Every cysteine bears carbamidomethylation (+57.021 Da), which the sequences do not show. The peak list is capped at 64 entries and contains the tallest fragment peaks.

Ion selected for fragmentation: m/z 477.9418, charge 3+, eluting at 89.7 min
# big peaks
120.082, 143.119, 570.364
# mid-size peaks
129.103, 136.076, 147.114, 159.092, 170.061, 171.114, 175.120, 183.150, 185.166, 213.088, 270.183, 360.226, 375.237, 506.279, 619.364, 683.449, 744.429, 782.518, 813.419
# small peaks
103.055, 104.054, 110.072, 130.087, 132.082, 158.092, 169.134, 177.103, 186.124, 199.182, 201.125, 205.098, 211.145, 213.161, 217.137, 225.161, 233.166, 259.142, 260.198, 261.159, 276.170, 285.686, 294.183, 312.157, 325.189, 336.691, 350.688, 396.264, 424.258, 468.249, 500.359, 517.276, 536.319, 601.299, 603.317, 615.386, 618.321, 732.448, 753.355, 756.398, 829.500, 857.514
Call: YKPDVPILMVTR, 99%
Modifications: none | Precursor mass error: +5.6 ppm | Explained intensity: 18% | Protein: Pyruvate kinase (CDC19, P46614) | Order not shown by the fragments: Y1-V5
Matched peaks: 104.054: immonium M; 136.076: immonium Y; 158.092: y1-NH3; 175.120: y1; 259.142: y2-NH3; 276.170: y2; 350.688: b6++; 375.237: y3; 506.279: y4; 603.317: b5; 619.364: y5; 732.448: y6; 829.500: y7
Probably mixed in: GIVLPIGGVK, 2+, precursor 476.82. Ions: 147.114: y1; 171.114: b2; 270.183: b3; 360.226: y4; 570.364: y6; 683.449: y7; 782.518: y8

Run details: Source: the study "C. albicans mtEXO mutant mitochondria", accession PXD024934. The sample was prepared from Candida albicans. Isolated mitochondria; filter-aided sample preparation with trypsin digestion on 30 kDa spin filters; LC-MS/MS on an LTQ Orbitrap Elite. The sample: material: isolated mitochondria; extract: FASP trypsin digest. Cleavage enzyme: trypsin. The fragmentation method was HCD, and the measurements were made on LTQ Orbitrap Elite.